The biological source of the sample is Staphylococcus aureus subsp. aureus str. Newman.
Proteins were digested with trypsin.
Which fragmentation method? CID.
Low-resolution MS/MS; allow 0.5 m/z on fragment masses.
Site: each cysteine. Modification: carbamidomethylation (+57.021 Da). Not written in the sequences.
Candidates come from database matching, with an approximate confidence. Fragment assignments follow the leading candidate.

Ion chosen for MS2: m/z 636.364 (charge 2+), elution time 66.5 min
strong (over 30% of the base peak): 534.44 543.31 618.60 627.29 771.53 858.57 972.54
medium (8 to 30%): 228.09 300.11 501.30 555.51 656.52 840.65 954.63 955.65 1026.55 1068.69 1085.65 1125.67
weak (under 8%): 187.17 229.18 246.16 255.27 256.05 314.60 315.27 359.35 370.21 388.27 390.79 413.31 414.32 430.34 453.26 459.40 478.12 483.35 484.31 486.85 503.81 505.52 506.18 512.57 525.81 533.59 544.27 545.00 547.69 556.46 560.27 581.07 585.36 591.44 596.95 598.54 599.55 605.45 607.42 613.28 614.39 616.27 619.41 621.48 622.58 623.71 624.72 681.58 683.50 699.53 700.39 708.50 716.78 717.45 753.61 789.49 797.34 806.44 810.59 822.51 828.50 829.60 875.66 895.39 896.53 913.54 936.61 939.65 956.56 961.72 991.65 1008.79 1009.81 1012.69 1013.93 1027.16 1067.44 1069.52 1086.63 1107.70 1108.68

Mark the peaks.
mz,ion
246.16,y2
359.35,y3
555.51,y5
656.52,y6
771.53,y7
858.57,y8
972.54,y9
486.85,y9^2
1085.65,y10
543.31,y10^2
187.17,b2
300.11,b3
414.32,b4
501.30,b5
616.27,b6
717.45,b7
913.54,b9
1026.55,b10
1125.67,b11
228.09,y2-H2O
840.65,y8-H2O
954.63,y9-H2O
1068.69,y10-NH3
534.44,y10-H2O^2
483.35,b5-H2O
484.31,b5-NH3
797.34,b8-NH3
896.53,b9-NH3
1107.70,b11-H2O
627.29,parent-H2O^2
556.46,y5 13C
955.65,y9-H2O 13C
1069.52,y10-NH3 13C
1086.63,y10 13C

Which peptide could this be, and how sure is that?
SVINSDTPVIVK
Chance of being right: 99%

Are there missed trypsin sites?
No missed sites.

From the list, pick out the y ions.
y2, y3, y5, y6, y7, y8, y9 and y10.

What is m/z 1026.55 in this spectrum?
The ion observed at m/z 1026.55 is b10. It represents the first 10 residues (SVINSDTPVI), charge 1+.

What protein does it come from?
Uncharacterized protein (NWMN_0774, A0A0H3K7P7), residues 12 to 23.